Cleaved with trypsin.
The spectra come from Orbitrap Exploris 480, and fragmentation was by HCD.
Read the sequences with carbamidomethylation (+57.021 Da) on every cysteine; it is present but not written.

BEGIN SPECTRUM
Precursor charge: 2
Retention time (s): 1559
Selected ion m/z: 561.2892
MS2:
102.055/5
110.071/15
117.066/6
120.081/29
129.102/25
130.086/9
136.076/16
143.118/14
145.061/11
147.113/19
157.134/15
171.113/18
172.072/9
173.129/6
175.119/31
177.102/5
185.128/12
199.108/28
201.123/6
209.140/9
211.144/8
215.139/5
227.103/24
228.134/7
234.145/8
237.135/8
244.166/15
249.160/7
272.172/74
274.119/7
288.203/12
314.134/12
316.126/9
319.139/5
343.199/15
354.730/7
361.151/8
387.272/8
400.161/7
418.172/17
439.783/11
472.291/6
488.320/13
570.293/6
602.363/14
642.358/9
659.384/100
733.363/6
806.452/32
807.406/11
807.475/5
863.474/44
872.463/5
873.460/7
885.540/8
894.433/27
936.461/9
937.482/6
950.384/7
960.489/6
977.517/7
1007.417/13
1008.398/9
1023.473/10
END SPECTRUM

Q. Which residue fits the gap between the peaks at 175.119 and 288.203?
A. Peak-to-peak difference 113.084; matches leucine or isoleucine (L/I), residue mass 113.084.

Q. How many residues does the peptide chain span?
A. Its length is 11 residues.

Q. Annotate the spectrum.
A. 175.12 -> y1; 288.20 -> y2; 387.27 -> y3; 488.32 -> y4; 602.36 -> y5; 659.38 -> y6; 806.45 -> y7; 863.47 -> y8; 977.52 -> y9; 145.06 -> b2; 316.13 -> b4; 642.36 -> y6-17; 960.49 -> y9-17; 117.07 -> a2; 319.14 -> NGF internal; 120.08 -> imm(F)

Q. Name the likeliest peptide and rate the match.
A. GSNGFGNTVIR 0.99